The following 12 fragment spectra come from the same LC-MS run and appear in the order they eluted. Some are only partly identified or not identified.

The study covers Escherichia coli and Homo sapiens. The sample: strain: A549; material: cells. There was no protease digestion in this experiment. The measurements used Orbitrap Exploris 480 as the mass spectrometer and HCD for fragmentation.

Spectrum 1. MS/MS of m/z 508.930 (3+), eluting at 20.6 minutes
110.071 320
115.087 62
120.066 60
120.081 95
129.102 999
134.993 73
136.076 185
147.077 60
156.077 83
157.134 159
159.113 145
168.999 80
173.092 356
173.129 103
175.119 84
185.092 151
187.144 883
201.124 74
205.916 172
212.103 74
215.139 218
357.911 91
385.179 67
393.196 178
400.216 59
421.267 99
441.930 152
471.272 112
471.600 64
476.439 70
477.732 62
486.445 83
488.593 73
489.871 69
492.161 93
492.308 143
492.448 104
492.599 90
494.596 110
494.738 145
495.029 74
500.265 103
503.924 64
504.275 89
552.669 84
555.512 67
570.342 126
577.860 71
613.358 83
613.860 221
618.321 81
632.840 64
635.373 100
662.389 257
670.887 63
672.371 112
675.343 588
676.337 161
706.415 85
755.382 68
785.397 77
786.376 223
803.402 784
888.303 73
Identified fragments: nothing assigned
Shortlist: unknown

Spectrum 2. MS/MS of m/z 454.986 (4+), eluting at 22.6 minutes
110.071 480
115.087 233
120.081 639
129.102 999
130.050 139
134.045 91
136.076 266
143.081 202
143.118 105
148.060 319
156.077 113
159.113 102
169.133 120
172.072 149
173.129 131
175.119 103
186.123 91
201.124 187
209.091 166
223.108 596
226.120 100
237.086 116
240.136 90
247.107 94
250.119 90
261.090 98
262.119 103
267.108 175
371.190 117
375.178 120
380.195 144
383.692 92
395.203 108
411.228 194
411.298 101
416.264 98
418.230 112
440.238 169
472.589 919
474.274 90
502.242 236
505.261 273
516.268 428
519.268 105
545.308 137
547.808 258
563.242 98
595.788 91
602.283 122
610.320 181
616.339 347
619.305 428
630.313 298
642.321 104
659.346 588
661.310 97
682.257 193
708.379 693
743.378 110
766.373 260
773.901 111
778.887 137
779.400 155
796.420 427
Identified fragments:
* 175.119 = y1
* 474.274 = y9²⁺
* 547.808 = y10²⁺
* 616.339 = y11²⁺
* 411.228 = y11³⁺
* 440.238 = y12³⁺
* 708.379 = y13²⁺
* 472.589 = y13³⁺
* 773.901 = y14²⁺
* 516.268 = y14³⁺
* 172.072 = b2
* 110.071 = immonium H
* 120.081 = immonium F
Shortlist:
1) NGVMPSHFSRGSKSVAR (98%)
Modified residues: none
Matched intensity: 32%
Cleavages seen: 8 of 16
Taxon: Homo sapiens
Further peaks fit a co-eluting peptide: AAFNSGKVD/2 at m/z 454.73, with y1 134.045, b2 143.081, y4 418.230, y5 505.261, y6 619.305, y7 766.373

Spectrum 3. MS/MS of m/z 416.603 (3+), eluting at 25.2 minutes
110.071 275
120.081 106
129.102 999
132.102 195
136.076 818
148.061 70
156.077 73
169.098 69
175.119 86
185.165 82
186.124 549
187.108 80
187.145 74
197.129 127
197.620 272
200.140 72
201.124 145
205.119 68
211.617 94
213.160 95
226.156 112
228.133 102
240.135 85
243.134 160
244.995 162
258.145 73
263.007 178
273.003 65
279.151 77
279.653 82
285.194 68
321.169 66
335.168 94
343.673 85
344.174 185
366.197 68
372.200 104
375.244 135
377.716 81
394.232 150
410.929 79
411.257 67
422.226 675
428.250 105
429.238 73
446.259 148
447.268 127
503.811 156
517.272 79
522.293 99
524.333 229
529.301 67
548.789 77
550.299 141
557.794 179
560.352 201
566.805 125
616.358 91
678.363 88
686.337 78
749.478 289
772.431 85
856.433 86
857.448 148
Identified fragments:
* 132.102 = y1
* 524.333 = y4
* 749.478 = y6
* 375.244 = y6²⁺
* 503.811 = y9²⁺
* 560.352 = y10²⁺
* 213.160 = y2-H2O
* 410.929 = precursor-NH3³⁺
* 110.071 = immonium H
Shortlist:
1) KLSGLPKHRVI (95%)
Modified residues: none
Matched intensity: 17%
Cleavages seen: 5 of 10
Taxon: Homo sapiens

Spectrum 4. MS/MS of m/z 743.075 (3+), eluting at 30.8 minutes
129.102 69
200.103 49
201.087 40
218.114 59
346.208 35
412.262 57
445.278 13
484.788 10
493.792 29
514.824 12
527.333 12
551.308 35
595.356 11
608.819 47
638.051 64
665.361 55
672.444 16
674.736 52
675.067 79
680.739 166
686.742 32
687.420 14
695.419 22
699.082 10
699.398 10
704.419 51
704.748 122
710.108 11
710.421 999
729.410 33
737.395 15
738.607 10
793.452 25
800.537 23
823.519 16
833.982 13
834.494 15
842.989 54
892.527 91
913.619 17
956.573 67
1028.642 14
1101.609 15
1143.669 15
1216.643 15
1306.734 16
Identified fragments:
* 1101.609 = y10
* 551.308 = y10²⁺
* 1216.643 = y11
* 608.819 = y11²⁺
* 729.410 = y13²⁺
* 793.452 = y14²⁺
* 737.395 = precursor-NH3³⁺
Shortlist:
1) QREDIKLKDIEHALSVSVF (60%)

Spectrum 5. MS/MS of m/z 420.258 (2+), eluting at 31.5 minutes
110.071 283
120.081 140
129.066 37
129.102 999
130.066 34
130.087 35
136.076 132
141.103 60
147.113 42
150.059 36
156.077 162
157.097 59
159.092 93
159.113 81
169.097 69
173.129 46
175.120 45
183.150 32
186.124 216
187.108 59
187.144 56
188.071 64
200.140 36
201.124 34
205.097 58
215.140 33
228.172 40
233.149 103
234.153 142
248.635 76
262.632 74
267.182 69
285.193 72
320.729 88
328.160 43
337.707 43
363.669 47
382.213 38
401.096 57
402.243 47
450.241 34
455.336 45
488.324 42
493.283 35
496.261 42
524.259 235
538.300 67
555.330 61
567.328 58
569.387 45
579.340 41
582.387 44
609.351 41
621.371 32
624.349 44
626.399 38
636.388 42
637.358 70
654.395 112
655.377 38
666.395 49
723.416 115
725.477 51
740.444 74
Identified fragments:
* 147.113 = y1
* 555.330 = y5
* 654.395 = y6
* 186.124 = b2
* 285.193 = b3
* 129.102 = y1-H2O
* 130.087 = y1-NH3
* 538.300 = y5-NH3
* 636.388 = y6-H2O
* 169.097 = b2-NH3
* 267.182 = b3-H2O
* 110.071 = immonium H
Shortlist:
1) GKVTAVHK (20%)
2) KGVPSVPR (15%)
3) KGVVPSPR (5%)
More than one peptide fits the precursor and some of the fragments.

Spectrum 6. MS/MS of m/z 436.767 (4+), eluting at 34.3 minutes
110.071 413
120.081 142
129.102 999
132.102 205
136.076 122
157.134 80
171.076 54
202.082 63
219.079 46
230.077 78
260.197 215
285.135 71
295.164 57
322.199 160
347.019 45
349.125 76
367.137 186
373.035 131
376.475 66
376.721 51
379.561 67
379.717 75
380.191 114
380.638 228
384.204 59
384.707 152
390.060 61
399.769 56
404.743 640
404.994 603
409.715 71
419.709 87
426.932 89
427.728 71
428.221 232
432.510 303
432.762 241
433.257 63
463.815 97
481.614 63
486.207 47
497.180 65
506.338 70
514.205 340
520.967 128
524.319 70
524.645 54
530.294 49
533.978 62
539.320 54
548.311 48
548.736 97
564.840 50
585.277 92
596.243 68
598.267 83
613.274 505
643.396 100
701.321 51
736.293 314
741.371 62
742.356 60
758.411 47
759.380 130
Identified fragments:
* 260.197 = y2
* 463.815 = y7²⁺
* 564.840 = y9²⁺
* 409.715 = b7²⁺
* 530.294 = b9²⁺
* 129.102 = a2
* 432.510 = precursor-NH3⁴⁺
* 120.081 = immonium F
* 432.762 = precursor-NH3⁴⁺ M+1
Shortlist:
1) GVRRFSDIQIRRLK (70%)

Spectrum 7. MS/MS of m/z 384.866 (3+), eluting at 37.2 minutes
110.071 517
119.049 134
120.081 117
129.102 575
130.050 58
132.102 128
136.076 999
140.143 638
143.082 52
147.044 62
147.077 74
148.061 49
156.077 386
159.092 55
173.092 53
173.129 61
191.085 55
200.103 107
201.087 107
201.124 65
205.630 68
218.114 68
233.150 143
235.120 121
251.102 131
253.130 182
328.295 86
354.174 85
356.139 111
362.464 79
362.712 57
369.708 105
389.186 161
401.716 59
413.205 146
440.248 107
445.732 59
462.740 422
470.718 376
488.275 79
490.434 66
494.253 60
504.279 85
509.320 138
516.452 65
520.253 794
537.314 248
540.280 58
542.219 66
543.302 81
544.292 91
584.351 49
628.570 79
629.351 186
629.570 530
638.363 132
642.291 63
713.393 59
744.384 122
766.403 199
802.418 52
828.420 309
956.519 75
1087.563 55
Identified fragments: nothing assigned
Shortlist: not identified

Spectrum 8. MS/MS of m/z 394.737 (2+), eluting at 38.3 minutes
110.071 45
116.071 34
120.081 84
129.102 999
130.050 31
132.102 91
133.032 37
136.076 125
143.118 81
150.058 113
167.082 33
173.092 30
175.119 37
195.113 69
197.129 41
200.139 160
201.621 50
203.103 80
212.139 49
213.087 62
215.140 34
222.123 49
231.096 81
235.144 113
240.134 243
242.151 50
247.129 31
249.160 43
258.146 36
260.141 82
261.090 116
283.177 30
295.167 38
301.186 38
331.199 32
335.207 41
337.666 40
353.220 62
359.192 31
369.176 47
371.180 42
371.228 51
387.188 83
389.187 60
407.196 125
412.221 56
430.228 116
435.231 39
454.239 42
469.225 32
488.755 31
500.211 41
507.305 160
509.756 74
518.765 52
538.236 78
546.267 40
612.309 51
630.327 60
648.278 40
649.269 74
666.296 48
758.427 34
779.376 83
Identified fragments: nothing assigned
Shortlist: no confident match
Some peaks fit a peptide that may have been co-isolated: AKTEIEKLQMKEM/4 at m/z 395.46, with y1 150.058, b2 200.139, b3 301.186, y3 407.196, b4 430.228, y4 538.236, y5 666.296, y6 779.376

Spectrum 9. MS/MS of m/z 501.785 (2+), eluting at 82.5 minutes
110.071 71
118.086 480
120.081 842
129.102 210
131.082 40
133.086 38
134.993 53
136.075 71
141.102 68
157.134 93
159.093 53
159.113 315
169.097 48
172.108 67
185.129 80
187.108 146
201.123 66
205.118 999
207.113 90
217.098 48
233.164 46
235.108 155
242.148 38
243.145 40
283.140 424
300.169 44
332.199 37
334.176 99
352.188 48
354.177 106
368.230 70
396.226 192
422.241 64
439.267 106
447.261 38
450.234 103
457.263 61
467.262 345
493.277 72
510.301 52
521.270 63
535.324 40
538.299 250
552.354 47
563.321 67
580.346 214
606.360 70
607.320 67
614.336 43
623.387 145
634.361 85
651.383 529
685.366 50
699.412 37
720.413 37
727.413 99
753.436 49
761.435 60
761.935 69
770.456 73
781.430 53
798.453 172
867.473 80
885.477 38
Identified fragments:
* 118.086 = y1
* 205.118 = y2
* 352.188 = y3
* 169.097 = b2
* 354.177 = b4
* 467.262 = b5
* 538.299 = b6
* 651.383 = b7
* 798.453 = b8
* 885.477 = b9
* 187.108 = y2-H2O
* 334.176 = y3-H2O
* 447.261 = y4-H2O
* 450.234 = b5-NH3
* 521.270 = b6-NH3
* 634.361 = b7-NH3
* 781.430 = b8-NH3
* 867.473 = b9-H2O
* 141.102 = a2
* 439.267 = a5
* 510.301 = a6
* 623.387 = a7
* 770.456 = a8
* 157.134 = int. LA-CO
* 185.129 = int. LA
* 207.113 = int. FS-CO
* 217.098 = int. FS-H2O
* 235.108 = int. FS
* 242.148 = int. QL
* 283.140 = int. PGQ
* 332.199 = int. ALF
* 396.226 = int. PGQL
* 580.346 = int. PGQLAL
* 120.081 = immonium F
Shortlist:
1) APGQLALFSV (98%)
Modified residues: none
Matched intensity: 75%
Cleavages seen: 7 of 9
Taxon: Homo sapiens

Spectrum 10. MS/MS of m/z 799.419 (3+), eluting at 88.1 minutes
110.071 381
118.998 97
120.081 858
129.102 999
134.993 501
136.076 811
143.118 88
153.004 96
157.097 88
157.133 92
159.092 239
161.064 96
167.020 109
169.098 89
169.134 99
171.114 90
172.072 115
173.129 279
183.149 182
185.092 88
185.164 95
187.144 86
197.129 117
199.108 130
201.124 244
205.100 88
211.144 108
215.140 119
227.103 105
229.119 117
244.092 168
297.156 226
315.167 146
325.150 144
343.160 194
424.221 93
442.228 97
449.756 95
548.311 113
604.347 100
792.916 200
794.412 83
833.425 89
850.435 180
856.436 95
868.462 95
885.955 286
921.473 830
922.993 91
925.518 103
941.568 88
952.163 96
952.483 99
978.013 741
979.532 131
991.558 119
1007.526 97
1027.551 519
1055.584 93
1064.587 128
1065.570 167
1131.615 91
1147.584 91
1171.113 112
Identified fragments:
* 792.916 = y14²⁺
* 850.435 = y15²⁺
* 885.955 = y16²⁺
* 921.473 = y17²⁺
* 978.013 = y18²⁺
* 1027.551 = y19²⁺
* 244.092 = b3
* 343.160 = b4
* 442.228 = b5
* 229.119 = y2-NH3
* 325.150 = b4-H2O
* 424.221 = b5-H2O
* 794.412 = b9-H2O
* 315.167 = a4
* 129.102 = int. GV-CO
* 143.118 = int. LG-CO
* 157.097 = int. GV
* 171.114 = int. LG
* 173.129 = int. SL-CO
* 201.124 = int. SL
* 120.081 = immonium F
* 136.076 = immonium Y
Shortlist:
1) EGGVVIAADMLGSYGSLARFRNI (90%)
Modified residues: none
Matched intensity: 58%
Cleavages seen: 7 of 22
Taxon: Homo sapiens

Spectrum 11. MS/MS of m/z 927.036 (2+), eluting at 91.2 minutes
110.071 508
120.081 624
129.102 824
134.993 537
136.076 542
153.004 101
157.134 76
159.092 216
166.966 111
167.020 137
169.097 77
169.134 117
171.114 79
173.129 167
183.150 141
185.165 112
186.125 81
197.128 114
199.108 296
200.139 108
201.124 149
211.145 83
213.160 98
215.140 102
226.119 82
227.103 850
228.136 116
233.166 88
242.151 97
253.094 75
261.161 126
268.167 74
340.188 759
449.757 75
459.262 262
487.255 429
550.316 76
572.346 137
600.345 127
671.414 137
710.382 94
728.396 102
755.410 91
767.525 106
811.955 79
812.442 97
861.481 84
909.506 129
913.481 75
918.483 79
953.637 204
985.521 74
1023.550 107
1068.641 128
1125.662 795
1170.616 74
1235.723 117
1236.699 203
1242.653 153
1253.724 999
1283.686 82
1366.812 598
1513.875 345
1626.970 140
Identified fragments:
* 767.525 = y7
* 1068.641 = y10
* 1125.662 = y11
* 1253.724 = y12
* 1366.812 = y13
* 1513.875 = y14
* 1626.970 = y15
* 227.103 = b2
* 340.188 = b3
* 487.255 = b4
* 600.345 = b5
* 728.396 = b6
* 1242.653 = b11
* 755.410 = b14²⁺
* 811.955 = b15²⁺
* 861.481 = b16²⁺
* 213.160 = y2-H2O
* 1235.723 = y12-H2O
* 1236.699 = y12-NH3
* 710.382 = b6-H2O
* 199.108 = a2
* 459.262 = a4
* 572.346 = a5
* 171.114 = int. GI
* 233.166 = int. LF-CO
* 242.151 = int. IQ
* 261.161 = int. LF
* 268.167 = int. PGI
* 120.081 = immonium F
Shortlist:
1) PELFIQGDSVRPGILVL (90%)
Modified residues: none
Matched intensity: 58%
Cleavages seen: 11 of 16
Taxon: Homo sapiens

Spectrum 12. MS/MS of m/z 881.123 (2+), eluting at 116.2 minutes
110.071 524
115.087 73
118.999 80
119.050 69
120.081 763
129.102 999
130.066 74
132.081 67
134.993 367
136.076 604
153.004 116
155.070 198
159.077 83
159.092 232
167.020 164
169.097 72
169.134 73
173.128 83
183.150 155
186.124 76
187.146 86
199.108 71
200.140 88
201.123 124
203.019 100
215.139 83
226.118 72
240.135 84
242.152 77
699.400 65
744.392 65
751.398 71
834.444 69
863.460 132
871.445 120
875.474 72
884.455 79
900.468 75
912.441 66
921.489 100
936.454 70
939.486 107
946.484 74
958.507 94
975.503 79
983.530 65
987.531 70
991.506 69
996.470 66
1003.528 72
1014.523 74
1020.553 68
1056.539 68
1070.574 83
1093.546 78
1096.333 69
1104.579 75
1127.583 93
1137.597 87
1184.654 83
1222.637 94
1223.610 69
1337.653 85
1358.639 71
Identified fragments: nothing assigned
Shortlist: none found